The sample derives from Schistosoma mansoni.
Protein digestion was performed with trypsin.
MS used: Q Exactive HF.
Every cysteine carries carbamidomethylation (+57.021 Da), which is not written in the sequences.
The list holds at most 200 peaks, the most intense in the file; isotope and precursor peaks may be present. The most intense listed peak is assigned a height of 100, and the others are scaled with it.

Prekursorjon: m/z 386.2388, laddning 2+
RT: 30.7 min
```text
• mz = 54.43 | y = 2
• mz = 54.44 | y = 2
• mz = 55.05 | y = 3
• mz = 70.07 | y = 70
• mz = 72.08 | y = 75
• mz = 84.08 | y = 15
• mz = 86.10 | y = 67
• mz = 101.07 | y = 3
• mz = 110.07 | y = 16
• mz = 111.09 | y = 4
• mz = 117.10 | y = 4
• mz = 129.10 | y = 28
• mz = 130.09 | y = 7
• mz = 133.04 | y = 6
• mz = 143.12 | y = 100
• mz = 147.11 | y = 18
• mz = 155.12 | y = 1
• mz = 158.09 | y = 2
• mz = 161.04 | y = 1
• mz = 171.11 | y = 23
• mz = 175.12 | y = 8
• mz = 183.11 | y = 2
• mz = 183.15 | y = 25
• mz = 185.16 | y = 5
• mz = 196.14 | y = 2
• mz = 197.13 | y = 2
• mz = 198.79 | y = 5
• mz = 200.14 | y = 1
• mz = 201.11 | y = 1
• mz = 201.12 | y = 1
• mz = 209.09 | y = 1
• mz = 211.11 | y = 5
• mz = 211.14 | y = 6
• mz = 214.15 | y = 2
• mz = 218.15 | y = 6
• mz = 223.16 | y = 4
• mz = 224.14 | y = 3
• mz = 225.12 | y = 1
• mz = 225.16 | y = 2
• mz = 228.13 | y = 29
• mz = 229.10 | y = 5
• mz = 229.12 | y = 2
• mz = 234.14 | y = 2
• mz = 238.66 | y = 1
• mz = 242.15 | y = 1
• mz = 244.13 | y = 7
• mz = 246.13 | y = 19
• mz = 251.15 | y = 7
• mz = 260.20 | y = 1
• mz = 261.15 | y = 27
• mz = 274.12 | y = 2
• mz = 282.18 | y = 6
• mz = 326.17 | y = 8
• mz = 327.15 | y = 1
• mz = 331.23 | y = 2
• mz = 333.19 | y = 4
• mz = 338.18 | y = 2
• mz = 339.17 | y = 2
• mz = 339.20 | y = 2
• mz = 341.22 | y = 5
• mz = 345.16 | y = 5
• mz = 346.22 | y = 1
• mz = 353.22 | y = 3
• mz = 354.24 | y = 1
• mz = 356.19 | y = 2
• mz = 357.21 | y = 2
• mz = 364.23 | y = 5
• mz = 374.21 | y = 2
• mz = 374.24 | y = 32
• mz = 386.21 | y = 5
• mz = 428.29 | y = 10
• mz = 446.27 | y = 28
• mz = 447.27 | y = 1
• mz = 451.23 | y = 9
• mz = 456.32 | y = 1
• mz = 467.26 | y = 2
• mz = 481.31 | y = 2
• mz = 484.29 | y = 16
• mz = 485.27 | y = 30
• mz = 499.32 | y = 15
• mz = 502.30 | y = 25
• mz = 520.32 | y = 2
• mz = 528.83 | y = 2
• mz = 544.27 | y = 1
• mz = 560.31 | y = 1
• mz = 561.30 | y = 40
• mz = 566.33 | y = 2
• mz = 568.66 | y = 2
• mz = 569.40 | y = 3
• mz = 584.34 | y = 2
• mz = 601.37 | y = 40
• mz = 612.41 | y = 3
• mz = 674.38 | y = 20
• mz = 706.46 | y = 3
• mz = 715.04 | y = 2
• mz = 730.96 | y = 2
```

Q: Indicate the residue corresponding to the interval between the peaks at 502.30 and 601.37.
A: The step is 99.07; valine (V) has residue mass 99.07 and matches it.

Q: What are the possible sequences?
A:
1. GLVQINK (0.95)

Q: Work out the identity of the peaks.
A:
  72.08 immonium V
  84.08 immonium K-17
  86.10 immonium L/I
  101.07 immonium Q
  129.10 y1-18
  130.09 y1-17
  143.12 a2
  147.11 y1
  171.11 b2
  200.14 int(VQ-28)
  214.15 int(QI-28)
  228.13 int(VQ)
  242.15 int(QI)
  244.13 y2-17
  261.15 y2
  341.22 int(LVQ)
  356.19 int(QIN)
  357.21 y3-17
  374.24 y3
  484.29 y4-18
  485.27 y4-17
  502.30 y4
  584.34 y5-17
  601.37 y5

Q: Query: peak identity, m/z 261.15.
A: The ion y2 gives the peak at m/z 261.15; it corresponds to the last 2 residues (NK), charge 1+.

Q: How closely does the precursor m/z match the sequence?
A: Theoretical m/z 386.2398; mass error -2.6 ppm.

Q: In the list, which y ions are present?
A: y1, y2, y3, y4 and y5.

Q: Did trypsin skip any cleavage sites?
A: No missed cleavages.